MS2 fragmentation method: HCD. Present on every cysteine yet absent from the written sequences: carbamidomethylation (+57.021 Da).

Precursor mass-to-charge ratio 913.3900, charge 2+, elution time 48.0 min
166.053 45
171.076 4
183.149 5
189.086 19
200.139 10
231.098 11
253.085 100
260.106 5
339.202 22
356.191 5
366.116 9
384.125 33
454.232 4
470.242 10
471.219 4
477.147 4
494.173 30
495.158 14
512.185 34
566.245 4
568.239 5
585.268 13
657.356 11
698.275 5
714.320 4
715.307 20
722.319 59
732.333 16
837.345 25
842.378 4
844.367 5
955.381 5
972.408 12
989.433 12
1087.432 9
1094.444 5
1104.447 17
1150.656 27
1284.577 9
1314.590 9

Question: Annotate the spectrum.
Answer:
y(1) +M[Oxidation]	166.053
y(2) +S	253.085
y(3) +M	384.125
y(4) +Q	512.185
y(6) +PI	722.319
y(7) +D	837.345
y(9) +QE	1094.444
b(3) +NLQ	356.191
b(4) +D	471.219
b(5) +N	585.268
b(6) +F	732.333
b(8) +QE	989.433
b(9) +D	1104.447
b(11) +PI	1314.590
y(2)-CH4SO	189.086
y(3)-H2O	366.116
y(4)-H2O	494.173
y(4)-NH3	495.158
b(5)-NH3	568.239
b(6)-H2O	714.320
b(6)-NH3	715.307
b(7)-H2O	842.378
b(8)-NH3	972.408
b(9)-NH3	1087.432
a(2)	200.139
QM internal	260.106
PIQ internal	339.202
DPIQ internal	454.232
PIQM internal	470.242

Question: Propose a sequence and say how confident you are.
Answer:
  NLQDNFQEDPIQMSM[Oxidation] 0.99

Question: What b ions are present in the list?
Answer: b3, b4, b5, b6, b8, b9 and b11.